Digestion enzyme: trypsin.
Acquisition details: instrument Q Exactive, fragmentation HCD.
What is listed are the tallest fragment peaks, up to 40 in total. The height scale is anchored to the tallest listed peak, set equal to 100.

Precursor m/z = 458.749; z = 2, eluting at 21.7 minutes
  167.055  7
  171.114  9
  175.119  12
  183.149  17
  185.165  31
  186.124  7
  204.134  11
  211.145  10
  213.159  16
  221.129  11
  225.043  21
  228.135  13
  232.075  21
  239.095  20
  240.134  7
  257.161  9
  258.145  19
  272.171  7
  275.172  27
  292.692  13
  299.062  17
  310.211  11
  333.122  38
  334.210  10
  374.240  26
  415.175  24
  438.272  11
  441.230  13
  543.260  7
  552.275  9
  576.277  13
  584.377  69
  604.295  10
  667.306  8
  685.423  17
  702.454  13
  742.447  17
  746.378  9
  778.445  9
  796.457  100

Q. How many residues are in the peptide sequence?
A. Number of residues: 8.

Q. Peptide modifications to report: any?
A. Yes. Present: propionamide on C1.

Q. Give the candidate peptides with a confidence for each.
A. C(+71.04)GTPIVQK
Posterior probability: 0.90

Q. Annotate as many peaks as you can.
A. 275.172 is y2, 374.240 is y3, 584.377 is y5, 292.692 is y5^2, 685.423 is y6, 742.447 is y7, 232.075 is b2, 333.122 is b3, 543.260 is b5, 257.161 is y2-H2O, 258.145 is y2-NH3, 334.210 is y6-H2O^2, 310.211 is internal PIV, 438.272 is internal PIVQ

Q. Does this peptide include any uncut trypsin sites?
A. Missed cleavages: none.

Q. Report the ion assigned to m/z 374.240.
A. m/z: 374.240 | Ion: y3 | Description: the last 3 residues (VQK), charge 1+